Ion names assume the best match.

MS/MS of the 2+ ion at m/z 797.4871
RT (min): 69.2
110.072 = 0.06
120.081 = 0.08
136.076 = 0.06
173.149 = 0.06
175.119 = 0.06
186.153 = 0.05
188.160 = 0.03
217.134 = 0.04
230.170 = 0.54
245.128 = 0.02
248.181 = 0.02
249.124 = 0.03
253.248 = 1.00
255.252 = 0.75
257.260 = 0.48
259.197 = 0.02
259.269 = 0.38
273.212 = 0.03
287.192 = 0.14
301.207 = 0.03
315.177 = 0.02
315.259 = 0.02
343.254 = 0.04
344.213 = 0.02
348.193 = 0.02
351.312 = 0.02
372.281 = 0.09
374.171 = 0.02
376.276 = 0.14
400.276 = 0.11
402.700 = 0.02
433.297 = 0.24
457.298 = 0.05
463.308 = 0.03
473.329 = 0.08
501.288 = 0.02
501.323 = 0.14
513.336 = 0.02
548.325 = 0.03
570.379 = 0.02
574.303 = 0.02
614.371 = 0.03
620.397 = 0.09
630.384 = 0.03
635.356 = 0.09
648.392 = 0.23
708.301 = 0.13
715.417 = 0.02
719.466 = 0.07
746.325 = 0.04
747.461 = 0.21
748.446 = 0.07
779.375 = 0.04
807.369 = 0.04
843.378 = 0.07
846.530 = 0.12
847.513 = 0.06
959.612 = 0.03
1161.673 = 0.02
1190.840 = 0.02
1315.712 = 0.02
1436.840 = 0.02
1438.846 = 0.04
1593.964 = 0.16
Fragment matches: y1 +K[TMT6plex] = 376.276; y2 +G = 433.297; y3 +D = 548.325; y4 +S = 635.356; y5 +L = 748.446; y6 +V = 847.513; b1 +[TMT6plex]-G = 287.192; b2 +L = 400.276; b3 +T = 501.323; b4 +F = 648.392; b5 +V = 747.461; b6 +V = 846.530; b7 +L = 959.612; b9 +SD = 1161.673; b4-18 = 630.384; a1 = 259.197; a2 = 372.281; a3 = 473.329; a4 = 620.397; a5 = 719.466; precursor = 1593.964; int(TFV) = 348.193; F immonium = 120.081; whole tag = 230.170
Sequence: [TMT6plex]-GLTFVVLSDGK[TMT6plex] - 99%
Theoretical neutral mass: 1592.9543 Da
Mass error: +3.3 ppm
Source protein: Alpha-glucan water dikinase 1 (KIW84_043385, A0A9D4XFA3)
Location: 533-543
Observed mass: 1592.960 Da
Residues the ladder does not order: none

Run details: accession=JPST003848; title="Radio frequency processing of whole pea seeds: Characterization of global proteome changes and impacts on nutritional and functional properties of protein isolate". The biological material was derived from Lathyrus oleraceus subsp. oleraceus. Sample conditions: material: seed protein isolate. Protein cleavage by trypsin. Instrument of acquisition: Q Exactive.